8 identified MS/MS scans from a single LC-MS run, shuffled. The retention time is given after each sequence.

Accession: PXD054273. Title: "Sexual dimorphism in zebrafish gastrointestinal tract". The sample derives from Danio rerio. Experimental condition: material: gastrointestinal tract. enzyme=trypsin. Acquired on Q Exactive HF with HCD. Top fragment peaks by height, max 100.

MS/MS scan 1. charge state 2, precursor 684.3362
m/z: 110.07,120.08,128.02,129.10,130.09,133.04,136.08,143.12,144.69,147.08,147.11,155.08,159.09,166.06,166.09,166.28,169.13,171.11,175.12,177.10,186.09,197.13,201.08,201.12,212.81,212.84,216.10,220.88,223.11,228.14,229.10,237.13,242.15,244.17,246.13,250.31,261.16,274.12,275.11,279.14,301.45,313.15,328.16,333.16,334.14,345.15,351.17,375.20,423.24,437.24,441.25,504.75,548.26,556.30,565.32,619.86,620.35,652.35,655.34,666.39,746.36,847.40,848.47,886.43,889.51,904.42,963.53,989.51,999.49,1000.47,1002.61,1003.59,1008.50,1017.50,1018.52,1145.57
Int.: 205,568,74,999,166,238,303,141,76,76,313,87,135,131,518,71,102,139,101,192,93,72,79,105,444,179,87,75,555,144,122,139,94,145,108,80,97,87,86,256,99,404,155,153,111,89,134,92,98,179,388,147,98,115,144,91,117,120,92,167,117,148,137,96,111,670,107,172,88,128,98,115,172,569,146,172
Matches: {"KLTDQC[+57.0215]TGLQGF": "99%"}
Interpreted peaks:
120.08 immonium F
133.04 immonium C(cam)
166.09 y1
223.11 y2
333.16 y3-H2O
334.14 y3-NH3
351.17 y3
746.36 b6
847.40 b7
904.42 b8
989.51 a9
999.49 b9-H2O
1000.47 b9-NH3
1017.50 b9
1145.57 b10
RT (min): 44.8

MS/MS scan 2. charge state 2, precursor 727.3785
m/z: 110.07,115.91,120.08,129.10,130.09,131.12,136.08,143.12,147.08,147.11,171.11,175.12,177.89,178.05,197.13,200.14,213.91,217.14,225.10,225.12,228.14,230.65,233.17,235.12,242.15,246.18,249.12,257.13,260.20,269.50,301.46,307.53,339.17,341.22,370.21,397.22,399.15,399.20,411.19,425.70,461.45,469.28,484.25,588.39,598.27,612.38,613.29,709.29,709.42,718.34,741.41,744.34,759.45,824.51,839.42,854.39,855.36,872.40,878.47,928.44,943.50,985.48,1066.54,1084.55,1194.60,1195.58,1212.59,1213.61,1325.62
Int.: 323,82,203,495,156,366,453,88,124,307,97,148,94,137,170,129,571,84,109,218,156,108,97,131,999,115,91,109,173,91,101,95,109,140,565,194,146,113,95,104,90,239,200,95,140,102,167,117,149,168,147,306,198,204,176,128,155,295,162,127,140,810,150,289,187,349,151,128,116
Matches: {"LQQVLQMESHIQ": "99%"}
Interpreted peaks:
110.07 immonium H
147.08 y1
200.14 int QV-CO
225.10 int SH
225.12 b2-NH3
228.14 int QV
242.15 b2
257.13 int QQ
341.22 int QVL
370.21 b3
397.22 y3
469.28 b4
484.25 y4
613.29 y5
744.34 y6
854.39 y7-H2O
855.36 y7-NH3
872.40 y7
985.48 y8
1066.54 y9-H2O
1084.55 y9
1194.60 b10
1195.58 y10-NH3
RT (min): 47.8

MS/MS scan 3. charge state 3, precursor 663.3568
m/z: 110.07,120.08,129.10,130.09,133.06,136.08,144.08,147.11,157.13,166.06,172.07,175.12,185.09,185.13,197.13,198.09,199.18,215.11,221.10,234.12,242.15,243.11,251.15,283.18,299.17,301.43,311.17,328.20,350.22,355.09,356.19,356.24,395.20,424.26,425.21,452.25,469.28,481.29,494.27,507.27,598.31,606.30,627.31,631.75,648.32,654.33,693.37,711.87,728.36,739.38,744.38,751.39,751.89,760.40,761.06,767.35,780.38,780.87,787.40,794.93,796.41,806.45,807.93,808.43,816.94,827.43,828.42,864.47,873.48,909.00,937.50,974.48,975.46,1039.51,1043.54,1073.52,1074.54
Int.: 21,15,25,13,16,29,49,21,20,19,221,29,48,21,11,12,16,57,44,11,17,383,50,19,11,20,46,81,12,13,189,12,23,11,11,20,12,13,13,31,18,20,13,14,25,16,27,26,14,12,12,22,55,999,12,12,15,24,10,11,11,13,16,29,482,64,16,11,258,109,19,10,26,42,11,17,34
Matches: {"[+57.0215]-GGAILPVQRPDVTTTYSR": "85%"}
Interpreted peaks:
136.08 immonium Y
144.08 a2
157.13 int AI-CO
172.07 b2
175.12 y1
185.13 int AI
197.13 int PV
215.11 a3
242.15 int GAI
243.11 b3
328.20 a4
356.19 b4
425.21 y3
469.28 b5
481.29 int PVQR
598.31 y10^2+
627.31 y5
693.37 int PVQRPD
711.87 y12^2+
728.36 y6
751.39 y13-H2O^2+
751.89 y13-NH3^2+
760.40 y13^2+
807.93 y14-H2O^2+
808.43 y14-NH3^2+
816.94 y14^2+
827.43 y7
864.47 y15-H2O^2+
873.48 y15^2+
909.00 y16^2+
937.50 y17^2+
1039.51 y9
RT (min): 42.7

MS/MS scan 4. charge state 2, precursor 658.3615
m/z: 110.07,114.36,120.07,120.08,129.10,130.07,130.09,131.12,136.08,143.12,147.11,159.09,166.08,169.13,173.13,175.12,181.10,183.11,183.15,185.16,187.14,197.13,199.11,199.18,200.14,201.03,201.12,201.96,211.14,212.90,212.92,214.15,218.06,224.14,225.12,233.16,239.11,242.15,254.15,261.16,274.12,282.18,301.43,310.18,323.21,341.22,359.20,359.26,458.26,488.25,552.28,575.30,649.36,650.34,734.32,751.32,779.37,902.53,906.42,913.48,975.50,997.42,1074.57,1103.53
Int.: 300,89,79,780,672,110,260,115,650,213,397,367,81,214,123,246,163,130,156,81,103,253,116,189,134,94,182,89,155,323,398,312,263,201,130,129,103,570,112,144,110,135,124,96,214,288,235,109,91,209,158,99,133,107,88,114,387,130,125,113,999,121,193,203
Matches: {"QLVPVGFWQNK": "99%"}
Interpreted peaks:
120.08 immonium F
129.10 y1-H2O
130.09 y1-NH3
147.11 y1
159.09 immonium W
169.13 int VP-CO
197.13 int VP
214.15 a2
224.14 b2-H2O
225.12 b2-NH3
242.15 b2
254.15 int PVG
261.16 y2
323.21 b3-H2O
341.22 b3
488.25 y8^2+
575.30 y4
649.36 prec-H2O^2+
779.37 y6
975.50 y8
1074.57 y9
RT (min): 67.5

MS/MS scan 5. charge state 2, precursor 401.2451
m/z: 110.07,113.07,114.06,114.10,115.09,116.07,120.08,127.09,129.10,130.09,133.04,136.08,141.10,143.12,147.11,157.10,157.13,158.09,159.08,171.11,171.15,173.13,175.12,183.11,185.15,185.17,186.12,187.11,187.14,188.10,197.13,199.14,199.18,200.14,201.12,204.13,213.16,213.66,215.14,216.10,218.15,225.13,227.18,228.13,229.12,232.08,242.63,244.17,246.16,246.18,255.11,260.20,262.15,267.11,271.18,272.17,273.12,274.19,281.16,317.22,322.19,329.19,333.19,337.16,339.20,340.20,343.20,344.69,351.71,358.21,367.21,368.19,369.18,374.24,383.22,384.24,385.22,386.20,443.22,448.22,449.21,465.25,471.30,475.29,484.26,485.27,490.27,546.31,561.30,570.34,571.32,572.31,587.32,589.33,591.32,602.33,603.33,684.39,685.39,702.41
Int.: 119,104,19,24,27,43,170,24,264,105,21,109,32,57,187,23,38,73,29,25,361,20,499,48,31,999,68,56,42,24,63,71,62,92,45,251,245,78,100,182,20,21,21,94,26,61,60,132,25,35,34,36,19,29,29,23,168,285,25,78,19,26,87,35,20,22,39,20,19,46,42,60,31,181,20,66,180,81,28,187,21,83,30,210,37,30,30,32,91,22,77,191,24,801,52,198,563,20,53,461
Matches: {"VLNTGIGK": "99%"}
Interpreted peaks:
129.10 y1-H2O
130.09 y1-NH3
147.11 y1
185.17 a2
186.12 y2-H2O
187.11 y2-NH3
204.13 y2
213.16 b2
228.13 int GIG
255.11 int NTG-H2O
273.12 int NTG
317.22 y3
343.20 y7-NH3^2+
351.71 y7^2+
374.24 y4
386.20 int LNTG
475.29 y5
485.27 b5
571.32 y6-H2O
572.31 y6-NH3
589.33 y6
685.39 y7-NH3
702.41 y7
RT (min): 12.6

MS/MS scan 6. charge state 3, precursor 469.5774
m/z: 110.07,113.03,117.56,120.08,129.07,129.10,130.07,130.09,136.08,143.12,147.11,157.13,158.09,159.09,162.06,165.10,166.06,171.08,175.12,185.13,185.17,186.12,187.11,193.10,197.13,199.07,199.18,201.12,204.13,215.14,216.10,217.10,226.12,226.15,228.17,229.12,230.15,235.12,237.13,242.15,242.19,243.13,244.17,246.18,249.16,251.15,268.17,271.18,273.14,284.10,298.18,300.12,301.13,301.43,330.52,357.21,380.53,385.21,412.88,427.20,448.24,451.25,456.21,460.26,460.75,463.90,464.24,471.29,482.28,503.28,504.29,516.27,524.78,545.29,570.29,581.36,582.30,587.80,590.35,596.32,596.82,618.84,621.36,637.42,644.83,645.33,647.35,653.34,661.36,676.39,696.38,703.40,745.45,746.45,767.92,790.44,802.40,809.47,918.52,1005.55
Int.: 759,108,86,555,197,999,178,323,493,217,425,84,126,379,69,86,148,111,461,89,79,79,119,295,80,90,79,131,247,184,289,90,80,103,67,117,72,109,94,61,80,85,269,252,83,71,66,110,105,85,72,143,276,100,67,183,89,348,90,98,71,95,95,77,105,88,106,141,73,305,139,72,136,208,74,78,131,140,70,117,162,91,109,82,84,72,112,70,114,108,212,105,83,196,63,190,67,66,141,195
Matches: {"TNWSQYRPGIGK": "99%"}
Interpreted peaks:
129.10 y1-H2O
130.09 y1-NH3
136.08 immonium Y
147.11 y1
159.09 immonium W
186.12 y2-H2O
187.11 y2-NH3
199.07 b2-NH3
204.13 y2
216.10 b2
268.17 int PGI
357.21 y4-NH3
451.25 y8-NH3^2+
463.90 prec-NH3^3+
471.29 y5
503.28 y9^2+
587.80 y10-NH3^2+
596.32 y10^2+
596.82 y10^2+ isotope
644.83 y11-NH3^2+
653.34 y11^2+
918.52 y8
1005.55 y9
RT (min): 32.9

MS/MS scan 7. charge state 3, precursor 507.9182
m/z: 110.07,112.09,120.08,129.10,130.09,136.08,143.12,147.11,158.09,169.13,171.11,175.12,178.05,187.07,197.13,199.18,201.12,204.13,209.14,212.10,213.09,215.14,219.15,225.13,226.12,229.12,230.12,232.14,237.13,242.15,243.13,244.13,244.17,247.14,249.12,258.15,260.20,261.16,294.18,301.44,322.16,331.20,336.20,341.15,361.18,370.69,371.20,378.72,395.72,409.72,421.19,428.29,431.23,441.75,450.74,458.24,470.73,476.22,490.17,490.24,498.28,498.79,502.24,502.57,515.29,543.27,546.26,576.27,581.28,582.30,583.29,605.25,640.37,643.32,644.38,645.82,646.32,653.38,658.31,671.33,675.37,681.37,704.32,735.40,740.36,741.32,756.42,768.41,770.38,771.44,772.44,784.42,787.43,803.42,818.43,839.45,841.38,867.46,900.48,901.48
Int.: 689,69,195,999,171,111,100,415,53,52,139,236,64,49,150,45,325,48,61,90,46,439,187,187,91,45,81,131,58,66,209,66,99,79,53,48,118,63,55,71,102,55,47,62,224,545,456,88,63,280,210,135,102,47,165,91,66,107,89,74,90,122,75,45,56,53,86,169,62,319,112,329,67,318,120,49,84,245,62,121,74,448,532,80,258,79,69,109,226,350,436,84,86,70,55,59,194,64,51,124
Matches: {"RVDPNVHVEDEGR": "99%"}
Interpreted peaks:
110.07 immonium H
112.09 immonium R-NH3
158.09 y1-NH3
175.12 y1
226.12 b4-NH3^2+
232.14 y2
361.18 y3
371.20 b3
409.72 b7^2+
421.19 y7^2+
450.74 b8-NH3^2+
470.73 y8^2+
476.22 y4
502.24 prec-NH3^3+
576.27 y10^2+
581.28 b10^2+
582.30 b5
605.25 y5
645.82 b11^2+
653.38 a6
681.37 b6
704.32 y6
818.43 b7
841.38 y7
900.48 b8-NH3
RT (min): 11.0

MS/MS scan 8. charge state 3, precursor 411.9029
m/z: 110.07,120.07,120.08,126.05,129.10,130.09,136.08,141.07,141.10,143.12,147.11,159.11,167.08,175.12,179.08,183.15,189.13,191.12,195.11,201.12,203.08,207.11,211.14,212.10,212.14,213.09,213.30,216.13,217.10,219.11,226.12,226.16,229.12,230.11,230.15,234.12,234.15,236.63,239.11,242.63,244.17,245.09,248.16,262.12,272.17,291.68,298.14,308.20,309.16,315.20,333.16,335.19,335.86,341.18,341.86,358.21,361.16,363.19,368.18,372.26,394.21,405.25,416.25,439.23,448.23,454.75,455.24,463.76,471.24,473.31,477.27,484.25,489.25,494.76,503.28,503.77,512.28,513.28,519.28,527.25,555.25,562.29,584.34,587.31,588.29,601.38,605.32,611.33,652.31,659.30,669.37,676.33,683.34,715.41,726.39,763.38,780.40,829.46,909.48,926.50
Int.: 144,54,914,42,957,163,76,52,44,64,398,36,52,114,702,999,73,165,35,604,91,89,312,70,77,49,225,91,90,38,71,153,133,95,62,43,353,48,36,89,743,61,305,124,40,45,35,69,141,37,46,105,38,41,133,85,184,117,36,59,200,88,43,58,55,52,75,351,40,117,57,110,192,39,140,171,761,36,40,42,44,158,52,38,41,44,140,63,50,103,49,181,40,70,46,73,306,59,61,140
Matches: {"PLPPNNQTKPK": "99%"}
Interpreted peaks:
129.10 y1-H2O
130.09 y1-NH3
147.11 y1
183.15 a2
211.14 b2
226.16 y2-H2O
244.17 y2
308.20 b3
309.16 int PPN
341.86 y9^3+
358.21 y6^2+
372.26 y3
405.25 b4
454.75 y8-H2O^2+
455.24 y8-NH3^2+
463.76 y8^2+
473.31 y4
503.28 y9-H2O^2+
503.77 y9-NH3^2+
512.28 y9^2+
584.34 y5-NH3
715.41 y6
829.46 y7
909.48 y8-NH3
926.50 y8
RT (min): 7.2